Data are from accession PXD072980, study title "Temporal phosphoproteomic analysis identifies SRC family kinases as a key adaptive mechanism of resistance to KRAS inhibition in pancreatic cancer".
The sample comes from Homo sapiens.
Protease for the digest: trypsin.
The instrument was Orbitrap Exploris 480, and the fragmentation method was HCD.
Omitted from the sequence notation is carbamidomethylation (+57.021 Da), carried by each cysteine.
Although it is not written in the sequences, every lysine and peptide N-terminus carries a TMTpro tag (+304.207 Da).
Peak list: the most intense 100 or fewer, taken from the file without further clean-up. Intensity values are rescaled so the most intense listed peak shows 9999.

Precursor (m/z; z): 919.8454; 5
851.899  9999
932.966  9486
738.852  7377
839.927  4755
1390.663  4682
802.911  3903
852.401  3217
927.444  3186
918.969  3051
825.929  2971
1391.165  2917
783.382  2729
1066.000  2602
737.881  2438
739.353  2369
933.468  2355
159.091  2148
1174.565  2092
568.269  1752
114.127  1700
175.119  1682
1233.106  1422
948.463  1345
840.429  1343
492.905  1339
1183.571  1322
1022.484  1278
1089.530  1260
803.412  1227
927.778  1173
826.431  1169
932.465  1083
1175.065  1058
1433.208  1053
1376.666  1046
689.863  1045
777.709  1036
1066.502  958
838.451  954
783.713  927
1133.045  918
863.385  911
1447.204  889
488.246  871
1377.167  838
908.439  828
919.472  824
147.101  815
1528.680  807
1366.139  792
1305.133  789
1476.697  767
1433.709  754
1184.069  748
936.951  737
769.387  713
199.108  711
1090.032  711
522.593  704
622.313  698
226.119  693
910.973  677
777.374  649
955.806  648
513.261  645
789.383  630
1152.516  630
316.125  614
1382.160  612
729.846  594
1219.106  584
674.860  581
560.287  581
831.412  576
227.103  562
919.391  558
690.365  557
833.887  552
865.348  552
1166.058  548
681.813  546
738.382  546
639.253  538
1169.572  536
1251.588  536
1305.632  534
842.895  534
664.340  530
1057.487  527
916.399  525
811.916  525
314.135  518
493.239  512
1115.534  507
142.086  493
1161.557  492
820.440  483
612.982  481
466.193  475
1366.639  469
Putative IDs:
  RREDALSSEGCLWPSESTVSGNGIPEPQVY[+79.9663]APPRPTDR 0.99
Modified residues: phosphorylation on Y30; Elemental formula: C187[13C]7H306N55[15N]2O68PS; Precursor error: +0.7 ppm; Share of listed intensity explained: 72%; Bonds covered: 19 of 37; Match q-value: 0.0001; From protein: Protein TMEPAI (PMEPA1, Q969W9); Position in protein: 81-118; Protein's organism: Homo sapiens; Observed mass: 4594.191 Da; Order taken from the database: R1-E9, G10-C11, P14-E16, P25-E26, P27-Q28, Y30-A31, P32-R34, P35-D37
Marked peaks: 159.091 -> Imm-W; 175.119 -> y1; 199.108 -> internal PT; 226.119 -> internal PQ; 227.103 -> internal PE; 314.135 -> internal PSE; 316.125 -> internal SGNG; 488.246 -> y4; 492.905 -> y12^3; 493.239 -> y12^3 isotope; 522.593 -> b11^3; 560.287 -> b12^3; 568.269 -> y14^3; 622.313 -> b13^3; 639.253 -> internal PQVY[+79.9663]A; 664.340 -> internal PPRPTD; 674.860 -> b9^2; 681.813 -> y11-17^2; 729.846 -> y12-18^2; 738.852 -> y12^2; 739.353 -> y12^2 isotope; 777.709 -> y21^3; 783.382 -> b11^2; 789.383 -> b18^3; 820.440 -> y7-18; 831.412 -> b12-17^2; 838.451 -> y7; 839.927 -> b12^2; 840.429 -> b12^2 isotope; 842.895 -> y14-18^2; 851.899 -> y14^2; 852.401 -> y14^2 isotope; 908.439 -> y15^2; 927.444 -> b23^3; 927.778 -> b23^3 isotope; 932.966 -> b13^2; 933.468 -> b13^2 isotope; 936.951 -> y16^2; 1022.484 -> y18^2; 1057.487 -> y19-17^2; 1066.000 -> y19^2; 1066.502 -> y19^2 isotope; 1089.530 -> b16^2; 1090.032 -> b16^2 isotope; 1115.534 -> y20^2; 1133.045 -> b17^2; 1152.516 -> y9; 1166.058 -> y21^2; 1174.565 -> b18-18^2; 1175.065 -> b18-18^2 isotope; 1183.571 -> b18^2; 1184.069 -> b18^2 isotope; 1233.106 -> b19^2; 1251.588 -> y10; 1305.133 -> b21^2; 1305.632 -> b21^2 isotope; 1366.139 -> y25^2; 1366.639 -> y25^2 isotope; 1382.160 -> b23-17^2; 1390.663 -> b23^2; 1391.165 -> b23^2 isotope; 1447.204 -> b24^2; 1476.697 -> y12